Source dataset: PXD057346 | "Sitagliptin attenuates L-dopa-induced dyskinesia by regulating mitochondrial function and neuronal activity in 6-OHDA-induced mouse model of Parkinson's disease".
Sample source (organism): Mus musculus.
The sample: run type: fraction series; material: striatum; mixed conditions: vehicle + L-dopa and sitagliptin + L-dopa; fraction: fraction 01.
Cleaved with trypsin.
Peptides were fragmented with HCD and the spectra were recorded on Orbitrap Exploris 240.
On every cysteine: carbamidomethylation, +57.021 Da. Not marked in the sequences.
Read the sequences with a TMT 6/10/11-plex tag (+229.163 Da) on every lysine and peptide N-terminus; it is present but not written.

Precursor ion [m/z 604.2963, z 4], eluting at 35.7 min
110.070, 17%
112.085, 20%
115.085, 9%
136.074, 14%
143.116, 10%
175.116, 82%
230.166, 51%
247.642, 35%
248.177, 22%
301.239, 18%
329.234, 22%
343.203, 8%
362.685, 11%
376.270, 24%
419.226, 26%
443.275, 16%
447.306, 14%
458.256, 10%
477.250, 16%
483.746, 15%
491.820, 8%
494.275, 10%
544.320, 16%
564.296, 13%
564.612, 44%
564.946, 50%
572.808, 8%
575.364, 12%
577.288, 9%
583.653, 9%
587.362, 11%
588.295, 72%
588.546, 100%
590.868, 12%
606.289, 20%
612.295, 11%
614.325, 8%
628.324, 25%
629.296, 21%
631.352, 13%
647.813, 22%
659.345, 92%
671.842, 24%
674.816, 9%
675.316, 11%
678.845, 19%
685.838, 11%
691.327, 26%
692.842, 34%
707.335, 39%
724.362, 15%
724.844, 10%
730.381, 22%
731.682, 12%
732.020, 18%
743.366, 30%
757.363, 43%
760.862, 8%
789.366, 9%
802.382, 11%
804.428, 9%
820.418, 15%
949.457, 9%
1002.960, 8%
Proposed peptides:
* VNTDAM(ox)RSAQEEITEYRR [0.99]
PTMs: oxidation on M6 | Mass error: -12.3 ppm | Cleavages seen: 13 of 17 | Protein: Neurofilament heavy polypeptide (Nefh, P19246) | Taxon: Mus musculus
Assignments: 175.116 y1; 494.275 y3; 247.642 y3++; 724.362 y5; 362.685 y5++; 419.226 y6++; 483.746 y7++; 612.295 y9++; 647.813 y10++; 691.327 y11++; 329.234 b1; 443.275 b2; 544.320 b3; 659.345 b4; 730.381 b5; 724.844 b11++; 789.366 b12++; 477.250 y3-NH3; 606.289 y4-NH3; 707.335 y5-NH3; 820.418 y6-NH3; 949.457 y7-NH3; 760.862 y12-NH3++; 301.239 a1; 631.352 a4; 588.295 parent-CH4SO++++; 112.085 immonium R-NH3; 136.074 immonium Y; 230.166 whole tag; 588.546 parent-CH4SO++++ isotope